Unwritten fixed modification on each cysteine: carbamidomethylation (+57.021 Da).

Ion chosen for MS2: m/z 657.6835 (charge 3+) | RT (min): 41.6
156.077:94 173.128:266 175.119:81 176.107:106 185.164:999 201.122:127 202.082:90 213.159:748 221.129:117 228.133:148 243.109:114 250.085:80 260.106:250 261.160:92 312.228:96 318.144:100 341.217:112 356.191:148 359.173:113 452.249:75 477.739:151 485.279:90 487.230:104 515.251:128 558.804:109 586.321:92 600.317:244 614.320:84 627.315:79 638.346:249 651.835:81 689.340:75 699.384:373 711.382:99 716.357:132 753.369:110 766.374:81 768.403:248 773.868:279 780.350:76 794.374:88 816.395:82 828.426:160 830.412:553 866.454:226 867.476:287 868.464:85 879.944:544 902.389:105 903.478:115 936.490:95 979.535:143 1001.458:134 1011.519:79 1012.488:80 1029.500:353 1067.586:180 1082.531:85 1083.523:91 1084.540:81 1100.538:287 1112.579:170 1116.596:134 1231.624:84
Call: VLVLDEADHLLDMGFRK
Conf.: high
Competing matches: none found
Chemical formula: C88H143N23O26S | Calculated mass: 1970.0295 Da | Error: -0.4 ppm | Matched intensity: 41% | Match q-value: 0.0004
Ions assigned:
638.346	y5
753.369	y6 +D
866.454	y7 +L
979.535	y8 +L
1116.596	y9 +H
558.804	y9 2+
1231.624	y10 +D
651.835	y11 2+ +A
716.357	y12 2+ +E
773.868	y13 2+ +D
830.412	y14 2+ +L
879.944	y15 2+ +V
936.490	y16 2+ +L
213.159	b2 +VL
312.228	b3 +V
185.164	a2

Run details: This sample is of Nicotiana benthamiana origin. Conditions of this sample: material: leaf; treatment: AZD-8055 (TOR inhibitor); dose: 10 µM. The proteins underwent trypsin digestion. The instrument in this experiment was Q Exactive; ions were fragmented by HCD.